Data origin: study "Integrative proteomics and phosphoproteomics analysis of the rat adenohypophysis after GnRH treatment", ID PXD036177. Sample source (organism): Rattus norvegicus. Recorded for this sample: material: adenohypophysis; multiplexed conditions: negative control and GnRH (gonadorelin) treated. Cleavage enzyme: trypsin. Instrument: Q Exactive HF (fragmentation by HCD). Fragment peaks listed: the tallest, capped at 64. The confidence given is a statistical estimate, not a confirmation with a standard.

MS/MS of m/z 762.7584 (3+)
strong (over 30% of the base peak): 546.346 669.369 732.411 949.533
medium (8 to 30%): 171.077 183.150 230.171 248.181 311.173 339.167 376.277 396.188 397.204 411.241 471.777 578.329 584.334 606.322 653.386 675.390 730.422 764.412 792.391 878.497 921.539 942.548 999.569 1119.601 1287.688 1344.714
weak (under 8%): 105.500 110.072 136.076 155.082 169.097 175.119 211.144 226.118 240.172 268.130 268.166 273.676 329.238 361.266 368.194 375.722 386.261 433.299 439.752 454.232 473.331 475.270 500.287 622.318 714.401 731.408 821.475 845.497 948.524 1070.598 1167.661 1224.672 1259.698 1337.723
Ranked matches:
1. (+229.16)-VGPP(+15.99)GPAGAP(+15.99)GPAGPIGEP(+15.99)GK(+229.16): medium, 70%
Explained peaks:
376.277: y1
433.299: y2
546.346: y3
273.676: y3^2
675.390: y4
732.411: y5
845.497: y6
942.548: y7
471.777: y7^2
999.569: y8
500.287: y8^2
1070.598: y9
1167.661: y10
584.334: y10^2
1224.672: y11
1337.723: y12
669.369: y12^2
329.238: b1
386.261: b2
653.386: b5
821.475: b7
878.497: b8
949.533: b9
1119.601: b11
1287.688: b13
1344.714: b14
714.401: y5-18
921.539: a9
1259.698: a13
155.082: int GP
169.097: int PA
171.077: int P(+15.99)G
183.150: int PI-28
211.144: int PI
226.118: int GPA
268.130: int GPP(+15.99)
268.166: int GPI
339.167: int P(+15.99)GPA
396.188: int P(+15.99)GPAG
230.171: tag ion